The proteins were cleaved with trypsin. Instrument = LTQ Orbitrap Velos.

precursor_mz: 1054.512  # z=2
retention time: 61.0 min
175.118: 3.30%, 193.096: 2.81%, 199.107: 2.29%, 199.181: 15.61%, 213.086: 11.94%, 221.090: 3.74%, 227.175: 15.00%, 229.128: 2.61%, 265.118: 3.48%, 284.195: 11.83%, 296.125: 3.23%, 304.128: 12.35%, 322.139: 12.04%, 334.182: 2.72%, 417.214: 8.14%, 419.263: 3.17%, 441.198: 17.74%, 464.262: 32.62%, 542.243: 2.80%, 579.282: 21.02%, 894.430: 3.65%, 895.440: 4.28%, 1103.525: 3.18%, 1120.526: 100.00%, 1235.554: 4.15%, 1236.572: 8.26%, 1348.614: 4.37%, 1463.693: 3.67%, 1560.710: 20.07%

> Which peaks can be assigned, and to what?
y1 175.118
y4 464.262
y5 579.282
y8 894.430
y10 1120.526
y11 1235.554
y12 1348.614
y14 1560.710
b2 227.175
b3 284.195
y2-NH3 229.128
a2 199.181
internal-GY-CO 193.096
internal-TP 199.107
internal-PD 213.086
internal-GY 221.090
internal-YT 265.118
internal-GYT-H2O 304.128
internal-GYT 322.139
internal-PDLD 441.198
internal-PETVD 542.243

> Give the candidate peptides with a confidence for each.
1. IIGYTPDLDPETVDDAFAR (0.99)

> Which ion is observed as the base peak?
m/z 1120.526 is labelled y10, which refers to the last 10 residues (PETVDDAFAR), charge 1+.